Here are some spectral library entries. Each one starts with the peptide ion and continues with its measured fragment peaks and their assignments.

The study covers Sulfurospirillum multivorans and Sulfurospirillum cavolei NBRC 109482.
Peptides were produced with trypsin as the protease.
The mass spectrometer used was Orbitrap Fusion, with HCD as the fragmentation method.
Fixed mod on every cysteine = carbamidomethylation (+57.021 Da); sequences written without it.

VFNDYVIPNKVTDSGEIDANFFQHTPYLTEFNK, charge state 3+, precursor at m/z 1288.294
pk 120.081 0.302 F immonium
pk 129.102 0.341 y1-H2O
pk 147.113 0.182 y1
pk 173.451 0.821
pk 173.456 0.155
pk 219.149 0.260 a2
pk 247.144 0.226 b2
pk 261.155 0.448 y2
pk 340.197 0.190 internal-PNK
pk 361.187 0.145 b3
pk 377.145 0.197 internal-FND
pk 378.166 0.198 internal-DYV
pk 393.140 0.314 internal-NDY
pk 408.224 0.443 y3
pk 439.265 0.143 internal-PNKV
pk 476.214 0.463 b4
pk 492.209 0.450 internal-NDYV
pk 523.182 0.135
pk 537.267 0.255 y4
pk 540.209 0.196 internal-FNDY
pk 594.256 0.204
pk 611.283 0.420 a5
pk 622.251 0.306 b5-NH3
pk 625.314 0.134 y10²⁺
pk 638.315 0.501 y5
pk 639.278 0.762 b5
pk 655.340 0.151 internal-PNKVTD
pk 693.322 0.170
pk 710.350 0.159 a6
pk 717.365 0.130
pk 718.366 0.195
pk 721.320 0.266 b6-NH3
pk 735.336 0.125
pk 738.347 0.771 b6
pk 751.400 0.205 y6
pk 752.363 0.237
pk 834.401 0.161 b7-NH3
pk 836.916 0.136
pk 851.430 0.359 b7
pk 928.435 0.138
pk 928.954 0.149 y15²⁺
pk 929.457 0.200 y15²⁺ isotope
pk 965.012 0.306
pk 1005.151 0.143
pk 1011.515 0.842 y8
pk 1019.492 0.390
pk 1112.563 0.448 y9
pk 1130.223 0.124
pk 1156.548 0.153
pk 1157.546 0.205
pk 1179.557 0.227 y20²⁺
pk 1206.579 0.169
pk 1227.097 0.132
pk 1249.623 0.239 y10
pk 1259.670 0.163
pk 1282.620 0.387 prec-NH3³⁺
pk 1377.677 0.133 y11
pk 1426.681 0.121 b25²⁺
pk 1497.715 0.124 y26-H2O²⁺
pk 1498.214 0.259 y26-NH3²⁺
pk 1506.722 1.000 y26²⁺
pk 1563.262 0.131 y27²⁺
pk 1563.769 0.382 y27²⁺ isotope
pk 1613.287 0.218 b28²⁺
Conf.: high

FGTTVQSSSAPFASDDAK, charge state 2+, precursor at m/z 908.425
pk 110.071 0.066
pk 120.081 0.090 F immonium
pk 129.102 0.088 y1-H2O
pk 147.113 0.085 y1
pk 173.128 0.105
pk 173.455 0.062
pk 183.113 0.064
pk 185.092 0.087
pk 201.123 0.111 y2-NH3
pk 205.097 0.115 b2
pk 218.150 0.125 y2
pk 224.103 0.067
pk 228.134 0.058 internal-VQ
pk 242.114 0.055
pk 247.144 0.045
pk 248.070 0.045
pk 282.181 0.096
pk 284.161 0.048
pk 288.134 0.128 b3-H2O
pk 306.145 0.111 b3
pk 316.165 0.046 internal-APF
pk 329.128 0.077
pk 333.177 0.090 y3
pk 341.182 0.083
pk 345.156 0.053
pk 345.224 0.045
pk 347.138 0.059
pk 359.193 0.087 internal-GTTV
pk 371.171 0.188
pk 373.208 0.063
pk 389.182 0.325 b4-H2O
pk 407.193 0.084 b4
pk 442.245 0.047
pk 443.230 0.080
pk 444.223 0.044
pk 448.204 0.115 y4
pk 460.256 0.143
pk 470.240 0.172
pk 478.266 0.138 a5
pk 482.204 0.048
pk 488.251 0.273 b5-H2O
pk 506.261 0.078 b5
pk 518.225 0.065 internal-PFASD
pk 535.236 0.244 y5
pk 598.299 0.059
pk 606.274 0.213 y6
pk 616.309 0.053 b6-H2O
pk 633.252 0.134 internal-PFASDD
pk 634.320 0.054 b6
pk 646.792 0.045 y13-H2O²⁺
pk 704.290 0.062
pk 753.342 0.045 y7
pk 832.384 0.057 y8-H2O
pk 850.395 1.000 y8
pk 921.432 0.258 y9
pk 1008.464 0.275 y10
pk 1095.496 0.378 y11
pk 1122.939 0.057
pk 1152.589 0.051
pk 1182.528 0.620 y12
pk 1292.576 0.110 y13-H2O
pk 1293.563 0.377 y13-NH3
pk 1310.587 0.316 y13
pk 1409.656 0.140 y14
Conf.: high

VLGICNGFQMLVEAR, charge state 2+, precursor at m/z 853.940
pk 120.081 0.107 F immonium
pk 129.102 0.136
pk 133.043 0.085 C(cam) immonium
pk 136.076 0.105
pk 141.102 0.087
pk 143.118 0.103
pk 147.113 0.153
pk 169.097 0.151
pk 175.119 0.086 y1
pk 185.165 0.261 a2
pk 187.108 0.443
pk 213.087 0.105
pk 213.160 0.219 b2
pk 215.103 0.243
pk 246.156 0.175 y2
pk 260.197 0.089
pk 270.181 0.452 b3
pk 284.124 0.138
pk 297.156 0.361
pk 330.129 0.162
pk 330.166 0.100
pk 348.122 0.104
pk 355.270 0.185
pk 374.240 0.211
pk 375.199 0.252 y3
pk 412.183 0.122
pk 427.182 0.100
pk 443.196 0.139
pk 444.191 0.163
pk 461.206 0.227
pk 474.268 0.177 y4
pk 503.283 0.210
pk 556.281 0.077
pk 557.276 0.108
pk 574.291 0.160
pk 587.352 0.141 y5
pk 595.816 0.122
pk 628.313 0.109
pk 650.352 0.608
pk 656.867 0.143
pk 680.353 0.120
pk 688.867 0.946
pk 718.393 0.188 y6
pk 727.382 0.109
pk 749.420 0.381
pk 776.420 0.131
pk 820.457 0.540
pk 846.451 0.258 y7
pk 922.525 0.124
pk 933.542 0.346
pk 993.520 0.165 y8
pk 1016.579 0.205
pk 1019.578 1.000
pk 1050.542 0.319 y9
pk 1080.577 0.347
pk 1132.662 0.133
pk 1144.638 0.079
pk 1164.584 0.344 y10
pk 1191.610 0.081
pk 1208.635 0.131
pk 1279.676 0.092
pk 1324.615 0.599 y11
pk 1376.725 0.121
pk 1494.721 0.165 y13
Conf.: high

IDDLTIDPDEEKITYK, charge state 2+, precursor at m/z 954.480
pk 129.102 0.064 y1-H2O
pk 136.076 0.058 Y immonium
pk 147.113 0.089 y1
pk 187.144 0.075 internal-LT-CO
pk 197.128 0.063 internal-LT-H2O
pk 201.123 0.110 a2
pk 215.139 0.095 internal-LT
pk 229.118 0.169 b2
pk 310.176 0.123 y2
pk 310.212 0.060
pk 312.155 0.101 internal-DLT-H2O
pk 330.166 0.202 internal-DLT
pk 344.145 1.000 b3
pk 380.145 0.046
pk 411.224 0.224 y3
pk 425.240 0.074
pk 427.183 0.429
pk 429.234 0.182 a4
pk 443.250 0.057 internal-DLTI
pk 445.193 0.214 internal-DDLT
pk 457.230 0.160 b4
pk 471.173 0.067 internal-PDEE
pk 512.272 0.062
pk 522.256 0.046
pk 524.308 0.089 y4
pk 530.283 0.051 a5
pk 540.267 0.530 b5-H2O
pk 558.278 0.275 b5
pk 561.788 0.112 y9²⁺
pk 586.200 0.063
pk 599.268 0.116 internal-PDEEK
pk 619.302 0.044 y10²⁺
pk 652.404 0.093 y5
pk 653.352 0.105 b6-H2O
pk 655.294 0.042
pk 671.362 0.046 b6
pk 673.305 0.042
pk 694.342 0.051
pk 712.352 0.138 internal-PDEEKI
pk 714.295 0.049
pk 726.368 0.077 y12²⁺
pk 729.867 0.053
pk 768.378 0.056 b7-H2O
pk 781.447 0.055 y6
pk 782.910 0.053 y13²⁺
pk 786.389 0.087 b7
pk 813.401 0.080
pk 827.380 0.091
pk 840.424 0.047 y14²⁺
pk 910.490 0.095 y7
pk 928.428 0.053
pk 940.464 0.039
pk 976.464 0.087
pk 1025.517 0.043 y8
pk 1041.512 0.051
pk 1091.490 0.042
pk 1104.559 0.049 y9-H2O
pk 1122.568 0.981 y9
pk 1219.587 0.040 y10-H2O
pk 1237.596 0.523 y10
pk 1248.590 0.043
pk 1350.680 0.221 y11
pk 1451.728 0.174 y12
pk 1458.727 0.039
Conf.: high

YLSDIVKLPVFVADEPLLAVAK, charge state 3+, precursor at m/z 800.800
pk 110.071 0.078
pk 120.081 0.629 F immonium
pk 129.102 0.421 y1-H2O
pk 130.086 0.067 y1-NH3
pk 136.076 0.917 Y immonium
pk 147.113 0.108 y1
pk 169.134 0.131 internal-PV-CO
pk 171.113 0.076 internal-VA
pk 173.453 0.515
pk 175.119 0.081
pk 183.149 0.091 internal-LP-CO
pk 187.071 0.087 internal-AD
pk 197.128 0.152 internal-PV
pk 201.123 0.085 y2-NH3
pk 211.144 0.080 internal-LP
pk 218.150 0.151 y2
pk 219.149 0.162 internal-VF-CO
pk 228.171 0.100 internal-VK
pk 245.077 0.075 internal-DE
pk 247.144 0.125 internal-VF
pk 249.160 1.000 a2
pk 277.155 0.404 b2
pk 304.129 0.142
pk 316.150 0.240 internal-LSD
pk 317.219 0.150 y3
pk 324.228 0.110 internal-PLL
pk 344.197 0.107 internal-PVF
pk 356.242 0.123 y7²⁺
pk 364.187 0.069 b3
pk 388.256 0.231 y4
pk 395.265 0.135 internal-PLLA
pk 415.219 0.169 internal-SDIV
pk 438.308 0.069 internal-VKLP
pk 443.266 0.068 internal-PVFV
pk 479.214 0.165 b4
pk 494.334 0.118 internal-PLLAV
pk 499.300 0.189
pk 501.340 0.122 y5
pk 564.303 0.083 a5
pk 585.377 0.109
pk 592.298 0.092 b5
pk 624.375 0.072
pk 639.336 0.139
pk 656.398 0.291
pk 684.445 0.131
pk 691.367 0.098 b6
pk 710.374 0.092
pk 711.478 0.930 y7
pk 743.425 0.066
pk 809.441 0.123
pk 822.509 0.090 y8-H2O
pk 840.520 0.253 y8
pk 914.539 0.066 b8-H2O
pk 932.547 0.304 b8
pk 955.547 0.733 y9
pk 999.591 0.109
pk 1007.995 0.083
pk 1026.584 0.833 y10
pk 1062.621 0.084 y20²⁺
pk 1125.651 0.213 y11
pk 1128.668 0.300 b10
pk 1272.721 0.148 y12
pk 1275.736 0.296 b11
pk 1468.843 0.308 y14
Conf.: high

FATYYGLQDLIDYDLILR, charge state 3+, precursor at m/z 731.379
pk 110.071 0.254
pk 120.081 0.510 F immonium
pk 127.050 0.132
pk 129.102 0.793
pk 130.086 0.116
pk 136.076 0.514 Y immonium
pk 143.118 0.612
pk 144.077 0.138
pk 147.113 0.178
pk 147.907 0.141
pk 157.134 0.139
pk 159.092 0.412
pk 171.113 0.370
pk 172.072 0.633
pk 175.119 0.187 y1
pk 185.165 0.141
pk 187.144 0.195
pk 201.123 0.504
pk 212.103 0.107
pk 219.113 0.130 b2
pk 226.119 0.201
pk 227.103 0.150
pk 228.134 0.199
pk 229.118 0.211
pk 244.093 0.273
pk 244.129 0.201
pk 248.160 0.259
pk 254.113 0.189
pk 254.150 0.176
pk 271.140 0.580
pk 272.124 0.338
pk 288.203 0.130 y2
pk 315.166 0.140
pk 325.150 0.130
pk 342.177 0.264
pk 343.161 0.504
pk 355.161 0.185
pk 379.201 0.205
pk 401.287 0.114 y3
pk 442.230 0.124
pk 494.228 0.185
pk 514.371 0.286 y4
pk 583.274 0.136
pk 589.382 0.133
pk 608.271 0.490
pk 629.398 0.303 y5
pk 721.355 0.995
pk 792.462 0.448 y6
pk 810.303 0.136
pk 820.424 0.519
pk 907.489 1.000 y7
pk 915.552 0.143
pk 928.511 0.266
pk 933.507 0.255
pk 955.528 0.109
pk 1011.553 0.132
pk 1020.574 0.465 y8
pk 1027.579 0.192
pk 1028.580 0.215
pk 1048.534 0.364
pk 1059.479 0.154 b9
pk 1083.411 0.107
pk 1254.479 0.260
pk 1515.777 0.226
Conf.: high